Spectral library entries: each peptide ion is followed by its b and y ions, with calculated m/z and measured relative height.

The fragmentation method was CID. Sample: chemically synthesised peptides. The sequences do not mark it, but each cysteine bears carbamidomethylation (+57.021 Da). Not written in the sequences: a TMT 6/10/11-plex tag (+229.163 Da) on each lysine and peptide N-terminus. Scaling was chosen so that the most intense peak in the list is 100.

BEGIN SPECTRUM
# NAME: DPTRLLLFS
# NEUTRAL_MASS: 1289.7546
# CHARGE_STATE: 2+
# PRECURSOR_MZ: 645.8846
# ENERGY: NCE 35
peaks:
(253.118, 4) y(2); (345.197, 72) b(1); (350.203, 8) b(4) 2+;
(406.745, 6) b(5) 2+; (442.250, 2) b(2); (463.287, 23) b(6) 2+;
(519.829, 44) b(7) 2+; (543.298, 4) b(3); (592.370, 1) y(5);
(593.363, 83) b(8) 2+; (699.399, 2) b(4); (748.472, 2) y(6);
(812.483, 1) b(5); (925.567, 6) b(6); (946.572, 100) y(8);
(1038.651, 9) b(7)
END SPECTRUM

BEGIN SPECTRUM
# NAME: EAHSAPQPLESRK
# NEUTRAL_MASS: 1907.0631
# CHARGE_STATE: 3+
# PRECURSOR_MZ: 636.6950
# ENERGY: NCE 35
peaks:
(266.692, 1) y(2) 2+; (284.158, 4) b(3) 2+; (310.208, 37) y(3) 2+;
(327.674, 6) b(4) 2+; (359.213, 26) b(1); (363.193, 6) b(5) 2+;
(374.729, 3) y(4) 2+; (376.276, 33) y(1); (411.719, 5) b(6) 2+;
(430.250, 30) b(2); (431.271, 8) y(5) 2+; (475.748, 23) b(7) 2+;
(479.798, 20) y(6) 2+; (524.275, 7) b(8) 2+; (532.377, 4) y(2);
(543.827, 3) y(7) 2+; (567.309, 31) b(3); (580.817, 7) b(9) 2+;
(592.353, 100) y(8) 2+; (619.409, 77) y(3); (645.338, 4) b(10) 2+;
(654.341, 17) b(4); (671.388, 56) y(10) 2+; (688.854, 2) b(11) 2+;
(725.378, 38) b(5); (739.917, 54) y(11) 2+; (748.451, 4) y(4);
(766.905, 20) b(12) 2+; (775.436, 72) y(12) 2+; (861.536, 7) y(5);
(950.489, 14) b(7); (958.588, 19) y(6); (1086.647, 2) y(7);
(1160.626, 1) b(9); (1183.700, 15) y(8); (1254.737, 2) y(9);
(1289.669, 10) b(10); (1341.769, 2) y(10)
END SPECTRUM

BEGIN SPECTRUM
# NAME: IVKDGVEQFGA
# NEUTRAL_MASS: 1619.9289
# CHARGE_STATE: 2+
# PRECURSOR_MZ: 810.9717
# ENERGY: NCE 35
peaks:
(343.254, 6) b(1); (422.203, 3) y(4); (442.323, 4) b(2);
(486.318, 6) b(5) 2+; (535.852, 9) b(6) 2+; (600.374, 27) b(7) 2+;
(650.314, 13) y(6); (664.403, 100) b(8) 2+; (707.336, 4) y(7);
(737.937, 41) b(9) 2+; (766.448, 20) b(10) 2+; (799.581, 3) b(3);
(914.608, 32) b(4); (971.629, 3) b(5); (1070.697, 8) b(6);
(1179.621, 5) y(9); (1199.740, 8) b(7); (1278.689, 9) y(10);
(1327.799, 2) b(8)
END SPECTRUM

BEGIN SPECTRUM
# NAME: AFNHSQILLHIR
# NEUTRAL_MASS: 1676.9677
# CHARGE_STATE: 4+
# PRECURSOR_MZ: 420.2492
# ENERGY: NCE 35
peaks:
(175.119, 14) y(1); (213.135, 30) y(3) 2+; (269.677, 11) y(4) 2+;
(288.203, 38) y(2); (301.207, 8) b(1); (326.219, 8) y(5) 2+;
(327.206, 8) y(8) 3+; (350.192, 27) b(4) 2+; (372.893, 22) y(9) 3+;
(382.761, 11) y(6) 2+; (393.708, 24) b(5) 2+; (410.907, 8) y(10) 3+;
(425.262, 51) y(3); (446.790, 5) y(7) 2+; (448.276, 19) b(2);
(457.738, 35) b(6) 2+; (459.930, 3) y(11) 3+; (464.265, 16) b(10) 3+;
(490.306, 54) y(8) 2+; (514.280, 100) b(7) 2+; (538.346, 57) y(4);
(558.835, 8) y(9) 2+; (562.319, 65) b(3); (570.822, 35) b(8) 2+;
(627.364, 14) b(9) 2+; (651.430, 14) y(5); (764.514, 5) y(6)
END SPECTRUM

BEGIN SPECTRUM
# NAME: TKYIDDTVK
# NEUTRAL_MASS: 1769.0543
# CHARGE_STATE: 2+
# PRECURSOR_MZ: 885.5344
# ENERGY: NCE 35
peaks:
(331.218, 4) b(1); (376.276, 37) y(1); (475.344, 7) y(2);
(540.329, 8) b(5) 2+; (541.800, 1) y(7) 2+; (576.392, 96) y(3);
(597.842, 8) b(6) 2+; (648.366, 5) b(7) 2+; (688.476, 14) b(2);
(691.419, 77) y(4); (697.900, 5) b(8) 2+; (720.429, 11) y(8) 2+;
(806.446, 44) y(5); (851.539, 15) b(3); (919.530, 10) y(6);
(964.623, 13) b(4); (1079.650, 96) b(5); (1082.593, 15) y(7);
(1194.677, 100) b(6); (1295.725, 8) b(7); (1394.793, 19) b(8);
(1439.851, 4) y(8)
END SPECTRUM